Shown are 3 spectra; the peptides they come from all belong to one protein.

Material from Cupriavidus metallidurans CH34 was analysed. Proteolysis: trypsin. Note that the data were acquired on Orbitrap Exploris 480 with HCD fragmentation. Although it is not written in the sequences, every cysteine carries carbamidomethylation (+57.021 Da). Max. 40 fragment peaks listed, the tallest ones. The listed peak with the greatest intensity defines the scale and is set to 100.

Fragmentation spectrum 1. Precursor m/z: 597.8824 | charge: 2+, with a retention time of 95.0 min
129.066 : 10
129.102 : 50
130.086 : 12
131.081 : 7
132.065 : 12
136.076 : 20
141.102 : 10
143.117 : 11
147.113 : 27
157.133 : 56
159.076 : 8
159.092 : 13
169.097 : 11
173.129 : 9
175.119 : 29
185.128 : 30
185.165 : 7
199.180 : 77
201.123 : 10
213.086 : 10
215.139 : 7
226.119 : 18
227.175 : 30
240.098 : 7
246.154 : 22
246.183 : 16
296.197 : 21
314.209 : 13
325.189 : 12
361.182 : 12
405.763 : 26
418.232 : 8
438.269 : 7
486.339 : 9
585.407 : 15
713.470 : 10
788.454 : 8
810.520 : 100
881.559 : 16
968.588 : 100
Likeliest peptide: LLSAPQVLVVR
Confidence in the match: 0.99
Explained peaks:
131.081	internal-SA-CO
141.102	internal-AP-CO
159.076	internal-SA
169.097	internal-AP
173.129	internal-LS-CO
175.119	y1
199.180	a2
201.123	internal-LS
226.119	internal-PQ
227.175	b2
296.197	b3-H2O
314.209	b3
325.189	internal-PQV
405.763	y7++
438.269	internal-PQVL
486.339	y4
585.407	y5
713.470	y6
810.520	y7
881.559	y8
968.588	y9

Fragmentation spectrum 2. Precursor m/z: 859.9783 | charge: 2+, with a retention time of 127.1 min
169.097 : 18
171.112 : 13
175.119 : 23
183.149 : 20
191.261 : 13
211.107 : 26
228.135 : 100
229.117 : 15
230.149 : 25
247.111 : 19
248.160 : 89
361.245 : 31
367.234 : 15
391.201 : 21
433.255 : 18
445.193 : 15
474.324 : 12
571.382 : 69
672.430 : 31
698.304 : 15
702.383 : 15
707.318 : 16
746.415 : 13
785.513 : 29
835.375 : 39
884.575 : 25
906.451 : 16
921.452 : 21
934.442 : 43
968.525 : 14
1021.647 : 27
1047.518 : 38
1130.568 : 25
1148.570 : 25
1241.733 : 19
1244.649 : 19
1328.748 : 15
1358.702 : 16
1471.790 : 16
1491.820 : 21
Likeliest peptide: VQYSGYHVITPLLTK
Confidence in the match: 0.99
Explained peaks:
211.107	b2-NH3
228.135	b2
230.149	y2-H2O
248.160	y2
361.245	y3
391.201	b3
474.324	y4
571.382	y5
672.430	y6
698.304	b6
746.415	y13++
785.513	y7
835.375	b7
884.575	y8
906.451	a8
934.442	b8
1021.647	y9
1047.518	b9
1130.568	b10-H2O
1148.570	b10
1241.733	y11
1328.748	y12
1358.702	b12
1471.790	b13
1491.820	y13

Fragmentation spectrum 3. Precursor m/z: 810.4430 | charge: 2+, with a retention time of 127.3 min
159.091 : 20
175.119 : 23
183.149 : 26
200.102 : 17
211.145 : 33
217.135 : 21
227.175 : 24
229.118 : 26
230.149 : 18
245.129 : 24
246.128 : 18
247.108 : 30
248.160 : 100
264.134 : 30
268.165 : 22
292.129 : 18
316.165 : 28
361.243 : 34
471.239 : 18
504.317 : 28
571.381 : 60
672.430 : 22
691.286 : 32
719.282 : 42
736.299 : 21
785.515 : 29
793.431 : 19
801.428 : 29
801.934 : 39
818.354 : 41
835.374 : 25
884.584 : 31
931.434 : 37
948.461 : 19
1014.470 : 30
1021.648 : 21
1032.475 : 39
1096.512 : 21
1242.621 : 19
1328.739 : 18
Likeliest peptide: QYSGYHVITPLLTK
Confidence in the match: 0.99
Explained peaks:
183.149	internal-PL-CO
211.145	internal-PL
227.175	internal-LL
230.149	y2-H2O
248.160	y2
264.134	a2
292.129	b2
361.243	y3
571.381	y5
672.430	y6
719.282	b6-NH3
736.299	b6
785.515	y7
801.428	parent-H2O++
801.934	parent-NH3++
818.354	b7-NH3
835.374	b7
884.584	y8
931.434	b8-NH3
948.461	b8
1021.648	y9
1032.475	b9-NH3
1242.621	b11-NH3
1328.739	y12

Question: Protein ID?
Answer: Extra-cytoplasmic Solute Receptor (bug, Q1LLH4).

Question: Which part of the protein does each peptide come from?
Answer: VQYSGYHVITPLLTK (95-109), QYSGYHVITPLLTK (96-109), LLSAPQVLVVR (124-134).

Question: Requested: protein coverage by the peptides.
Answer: That is 26 of 326 residues, so 8%.